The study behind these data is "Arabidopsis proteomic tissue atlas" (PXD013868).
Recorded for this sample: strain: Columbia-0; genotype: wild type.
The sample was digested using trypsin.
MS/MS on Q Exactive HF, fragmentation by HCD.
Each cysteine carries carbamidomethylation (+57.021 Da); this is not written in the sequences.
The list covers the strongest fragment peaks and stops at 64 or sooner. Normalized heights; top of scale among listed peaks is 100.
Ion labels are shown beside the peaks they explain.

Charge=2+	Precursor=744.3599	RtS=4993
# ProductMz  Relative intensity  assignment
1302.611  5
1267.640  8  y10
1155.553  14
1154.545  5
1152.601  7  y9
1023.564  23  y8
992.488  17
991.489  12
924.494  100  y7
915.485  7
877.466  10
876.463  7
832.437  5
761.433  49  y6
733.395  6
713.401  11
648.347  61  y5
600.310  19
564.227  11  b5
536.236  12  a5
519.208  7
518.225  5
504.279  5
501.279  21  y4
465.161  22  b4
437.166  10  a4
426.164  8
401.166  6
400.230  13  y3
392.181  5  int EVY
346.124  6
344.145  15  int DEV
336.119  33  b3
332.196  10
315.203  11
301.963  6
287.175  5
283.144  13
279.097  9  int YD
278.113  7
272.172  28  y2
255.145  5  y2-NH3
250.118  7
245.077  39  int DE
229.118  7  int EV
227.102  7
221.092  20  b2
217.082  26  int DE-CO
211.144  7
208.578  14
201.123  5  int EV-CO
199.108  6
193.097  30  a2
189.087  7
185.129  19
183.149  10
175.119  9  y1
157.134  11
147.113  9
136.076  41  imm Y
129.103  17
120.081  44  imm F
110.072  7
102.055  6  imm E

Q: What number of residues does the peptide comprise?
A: 12 residues long.

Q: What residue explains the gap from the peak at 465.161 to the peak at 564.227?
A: Delta = 99.066; match: valine (V) (residue mass 99.068).

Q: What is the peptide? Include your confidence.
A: GYDEVYIFTQPR
Posterior probability: 0.99

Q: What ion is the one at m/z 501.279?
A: For m/z 501.279, the assignment is y4: the last 4 residues (TQPR), charge 1+.

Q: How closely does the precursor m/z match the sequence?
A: The deviation from the calculated m/z of 744.3619 is -2.7 ppm.